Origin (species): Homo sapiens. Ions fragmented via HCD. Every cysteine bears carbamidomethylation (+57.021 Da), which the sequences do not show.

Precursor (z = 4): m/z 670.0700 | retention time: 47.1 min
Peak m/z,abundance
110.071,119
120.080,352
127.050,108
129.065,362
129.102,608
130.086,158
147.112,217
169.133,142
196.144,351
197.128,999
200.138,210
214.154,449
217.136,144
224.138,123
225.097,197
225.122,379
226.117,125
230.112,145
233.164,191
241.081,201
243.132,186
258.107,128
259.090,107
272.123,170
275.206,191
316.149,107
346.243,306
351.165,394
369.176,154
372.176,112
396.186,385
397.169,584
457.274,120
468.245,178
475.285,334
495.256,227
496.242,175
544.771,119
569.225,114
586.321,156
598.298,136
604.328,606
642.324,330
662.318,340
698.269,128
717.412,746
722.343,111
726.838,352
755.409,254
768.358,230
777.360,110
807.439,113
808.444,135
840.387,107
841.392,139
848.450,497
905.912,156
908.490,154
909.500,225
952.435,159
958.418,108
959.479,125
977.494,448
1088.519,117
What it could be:
1. QIGDVFISHSQEETQEMLEEAKK as its M+1 isotope (0.85)
Molecular formula: C114H182N30O42S | Share of listed intensity explained: 70% | Protein: Prefoldin subunit 4 (PFDN4, Q9NQP4) | Measured neutral mass: 2676.251 Da (M+1 peak) | Order not fixed by the main ion series: Q1-I7, S8-H9, S10-Q15
Identified fragments: imm(H) = 110.071 | imm(F) = 120.080 | y1-H2O = 129.102 | y1-NH3 = 130.086 | y1 = 147.112 | internal-AK = 200.138 | a2 = 214.154 | b2-H2O = 224.138 | internal-SH = 225.097 | b2-NH3 = 225.122 | internal-TQ = 230.112 | internal-EE-H2O = 241.081 | internal-LE = 243.132 | internal-QE = 258.107 | internal-EE = 259.090 | internal-GDV = 272.123 | y2 = 275.206 | y3 = 346.243 | internal-LEE = 372.176 | b4-H2O = 396.186 | b4-NH3 = 397.169 | y4-H2O = 457.274 | y4 = 475.285 | b5-H2O = 495.256 | b5-NH3 = 496.242 | y9-NH3++ = 544.771 | y5-H2O = 586.321 | y5 = 604.328 | b6-H2O = 642.324 | b12-H2O++ = 662.318 | y6 = 717.412 | b13-H2O++ = 726.838 | b7-H2O = 755.409 | b14-H2O++ = 777.360 | y14++ = 840.387 | b15-H2O++ = 841.392 | y7 = 848.450 | b16-H2O++ = 905.912 | y16++ = 952.435 | y8-H2O = 959.479 | y8 = 977.494 | y9-NH3 = 1088.519